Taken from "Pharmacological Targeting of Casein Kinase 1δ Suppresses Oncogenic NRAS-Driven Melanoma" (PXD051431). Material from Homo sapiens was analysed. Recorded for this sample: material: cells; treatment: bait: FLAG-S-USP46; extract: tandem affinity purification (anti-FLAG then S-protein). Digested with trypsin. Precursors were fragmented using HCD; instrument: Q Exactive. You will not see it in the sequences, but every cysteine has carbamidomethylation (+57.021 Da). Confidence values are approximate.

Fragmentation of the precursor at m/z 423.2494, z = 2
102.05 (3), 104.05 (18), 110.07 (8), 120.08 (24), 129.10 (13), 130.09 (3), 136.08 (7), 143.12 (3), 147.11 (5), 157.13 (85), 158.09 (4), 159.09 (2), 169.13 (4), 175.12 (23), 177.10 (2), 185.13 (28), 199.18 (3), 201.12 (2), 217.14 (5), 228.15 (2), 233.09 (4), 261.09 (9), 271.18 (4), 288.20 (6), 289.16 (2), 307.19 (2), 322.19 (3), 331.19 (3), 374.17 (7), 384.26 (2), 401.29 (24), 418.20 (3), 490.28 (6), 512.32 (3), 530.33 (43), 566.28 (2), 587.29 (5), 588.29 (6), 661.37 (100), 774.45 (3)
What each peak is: y1 175.12 | y2 288.20 | y3 401.29 | y4 530.33 | y5 661.37 | y5²⁺ 331.19 | y6 774.45 | b2 185.13 | y1-NH3 158.09 | y2-NH3 271.18 | y3-NH3 384.26 | y4-H2O 512.32 | y5-H2O²⁺ 322.19 | a2 157.13 | int(ME-CO) 233.09 | int(ME) 261.09 | int(LME) 374.17 | imm(E) 102.05 | imm(M) 104.05
Suggested sequence: ALMELLR [firm, 99%]
Molecular formula: C37H68N10O10S | Mass error: +0.2 ppm | Matched intensity: 77% | Protein's organism: Homo sapiens | Peptide ends: one end was not made by the enzyme | Stretches of unproven order: none